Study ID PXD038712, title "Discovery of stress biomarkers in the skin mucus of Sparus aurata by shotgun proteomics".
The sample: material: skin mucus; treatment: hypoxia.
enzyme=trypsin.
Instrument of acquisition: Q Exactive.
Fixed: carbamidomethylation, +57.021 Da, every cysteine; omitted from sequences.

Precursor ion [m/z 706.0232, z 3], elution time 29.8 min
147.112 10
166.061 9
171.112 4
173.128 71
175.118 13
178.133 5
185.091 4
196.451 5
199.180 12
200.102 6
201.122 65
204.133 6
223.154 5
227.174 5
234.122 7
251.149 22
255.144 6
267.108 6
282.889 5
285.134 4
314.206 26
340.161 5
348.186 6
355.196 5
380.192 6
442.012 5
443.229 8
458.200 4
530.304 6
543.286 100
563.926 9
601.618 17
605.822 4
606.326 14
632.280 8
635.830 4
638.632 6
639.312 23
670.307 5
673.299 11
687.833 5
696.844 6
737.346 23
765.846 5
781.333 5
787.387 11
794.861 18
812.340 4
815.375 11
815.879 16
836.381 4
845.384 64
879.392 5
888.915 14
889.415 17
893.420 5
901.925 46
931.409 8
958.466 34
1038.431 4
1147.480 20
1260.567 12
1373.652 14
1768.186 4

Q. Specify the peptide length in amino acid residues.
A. A total of 19 residues.

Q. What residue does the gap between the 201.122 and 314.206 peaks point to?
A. The distance between the peaks is 113.084, which fits the residue mass of leucine or isoleucine (L/I), 113.084.

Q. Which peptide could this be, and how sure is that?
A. {"TVIITDKSEEDRADPSSPR": 0.99}

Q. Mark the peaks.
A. 173.128 -> a2; 175.118 -> y1; 185.091 -> PS internal; 199.180 -> II-CO internal; 201.122 -> b2; 227.174 -> II internal; 255.144 -> y2-NH3; 314.206 -> b3; 443.229 -> y8^2; 458.200 -> DRAD internal; 543.286 -> y5; 601.618 -> y16^3; 639.312 -> y17^3; 673.299 -> y12^2; 737.346 -> y13^2; 787.387 -> b14^2; 794.861 -> y14^2; 836.381 -> y15-H2O^2; 845.384 -> y15^2; 893.420 -> y16-NH3^2; 901.925 -> y16^2; 958.466 -> y17^2